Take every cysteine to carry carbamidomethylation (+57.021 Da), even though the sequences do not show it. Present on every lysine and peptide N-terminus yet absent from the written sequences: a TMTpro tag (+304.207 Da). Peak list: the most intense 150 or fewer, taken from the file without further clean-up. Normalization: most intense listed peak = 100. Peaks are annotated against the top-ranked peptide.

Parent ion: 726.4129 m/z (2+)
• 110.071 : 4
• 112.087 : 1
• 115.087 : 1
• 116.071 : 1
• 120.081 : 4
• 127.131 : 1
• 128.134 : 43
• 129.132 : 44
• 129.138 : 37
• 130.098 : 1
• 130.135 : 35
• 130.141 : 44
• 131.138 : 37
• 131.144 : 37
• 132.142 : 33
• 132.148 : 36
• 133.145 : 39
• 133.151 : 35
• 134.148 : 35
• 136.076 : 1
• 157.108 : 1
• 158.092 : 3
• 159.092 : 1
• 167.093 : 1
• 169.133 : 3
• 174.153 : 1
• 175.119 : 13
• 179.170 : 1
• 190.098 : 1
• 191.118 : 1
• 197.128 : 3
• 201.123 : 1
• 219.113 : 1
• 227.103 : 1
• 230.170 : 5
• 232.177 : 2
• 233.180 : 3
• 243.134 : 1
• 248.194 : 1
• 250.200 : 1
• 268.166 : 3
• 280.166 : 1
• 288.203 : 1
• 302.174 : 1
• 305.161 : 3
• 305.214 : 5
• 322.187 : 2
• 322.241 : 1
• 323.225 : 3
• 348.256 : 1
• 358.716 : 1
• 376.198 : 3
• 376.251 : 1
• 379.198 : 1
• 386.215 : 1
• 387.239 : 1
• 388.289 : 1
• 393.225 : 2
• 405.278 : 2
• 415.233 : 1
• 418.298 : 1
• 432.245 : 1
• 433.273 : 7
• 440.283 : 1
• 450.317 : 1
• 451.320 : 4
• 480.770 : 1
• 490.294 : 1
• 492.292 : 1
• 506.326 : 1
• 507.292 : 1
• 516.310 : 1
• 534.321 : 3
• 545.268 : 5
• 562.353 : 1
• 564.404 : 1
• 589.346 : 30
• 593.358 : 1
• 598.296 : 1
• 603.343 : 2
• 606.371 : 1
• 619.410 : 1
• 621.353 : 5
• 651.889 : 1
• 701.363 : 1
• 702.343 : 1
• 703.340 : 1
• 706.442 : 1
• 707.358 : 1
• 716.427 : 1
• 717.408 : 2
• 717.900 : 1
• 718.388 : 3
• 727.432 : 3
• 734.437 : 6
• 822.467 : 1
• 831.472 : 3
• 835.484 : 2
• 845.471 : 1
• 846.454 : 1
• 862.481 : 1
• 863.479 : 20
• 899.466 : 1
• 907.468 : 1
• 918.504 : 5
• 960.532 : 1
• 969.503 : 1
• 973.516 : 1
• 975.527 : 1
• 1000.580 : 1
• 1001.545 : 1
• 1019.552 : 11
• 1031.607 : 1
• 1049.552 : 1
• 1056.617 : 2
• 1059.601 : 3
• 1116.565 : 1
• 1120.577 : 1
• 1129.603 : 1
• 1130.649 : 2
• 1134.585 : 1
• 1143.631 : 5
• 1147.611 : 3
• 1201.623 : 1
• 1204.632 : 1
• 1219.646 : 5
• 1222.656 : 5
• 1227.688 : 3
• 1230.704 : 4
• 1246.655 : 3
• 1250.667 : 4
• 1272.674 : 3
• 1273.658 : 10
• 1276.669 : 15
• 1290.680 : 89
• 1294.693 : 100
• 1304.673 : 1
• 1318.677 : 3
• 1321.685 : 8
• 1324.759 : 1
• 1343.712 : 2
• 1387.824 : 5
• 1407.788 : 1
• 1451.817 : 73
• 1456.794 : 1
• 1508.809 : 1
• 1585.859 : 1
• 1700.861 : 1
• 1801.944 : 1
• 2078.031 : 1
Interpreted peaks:
112.087,imm(R-NH3)
120.081,imm(F)
127.131,reporter
128.134,reporter
129.132,reporter
129.138,reporter
130.135,reporter
130.141,reporter
131.138,reporter
131.144,reporter
132.142,reporter
132.148,reporter
133.145,reporter
133.151,reporter
134.148,reporter
157.108,y1-H2O+
158.092,y1-NH3+
175.119,y1+
268.166,int(PVA)
305.161,y2-NH3+
305.214,intact tag
322.187,y2+
376.198,y3-NH3+
393.225,y3+
405.278,a1+
415.233,int(PVAF)
433.273,b1+
492.292,y4+
506.326,a2+
516.310,b2-H2O+
534.321,b2+
589.346,y5+
593.358,a3+
603.343,b3-H2O+
621.353,b3+
701.363,y6-NH3+
706.442,a4+
716.427,b4-H2O+
717.408,precursor-H2O++
717.900,precursor-NH3++
718.388,y6+
734.437,b4+
831.472,y7+
835.484,a5+
845.471,b5-H2O+
846.454,b5-NH3+
863.479,b5+
918.504,y8+
960.532,b6+
1001.545,y9-H2O+
1019.552,y9+
1031.607,a7+
1059.601,b7+
1451.817,precursor+
Top hit: QTSLEPVAFR
Reliability: 0.99
Close rivals: none
Modified residues: only the fixed ones | Share of listed intensity explained: 66% | Bonds covered: 9 of 9 | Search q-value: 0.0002 | Organism: Rattus norvegicus | Stretches of unproven order: none

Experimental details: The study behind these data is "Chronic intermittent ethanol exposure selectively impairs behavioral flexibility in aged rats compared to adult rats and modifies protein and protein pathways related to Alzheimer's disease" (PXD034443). The specimen is from Rattus norvegicus. Sample conditions: material: hippocampus; time: aged (70 weeks old at start); tmt mix: ethanol gavage and water gavage rats; fraction: 1. Digested with trypsin. Mass spectrometer: Q Exactive HF.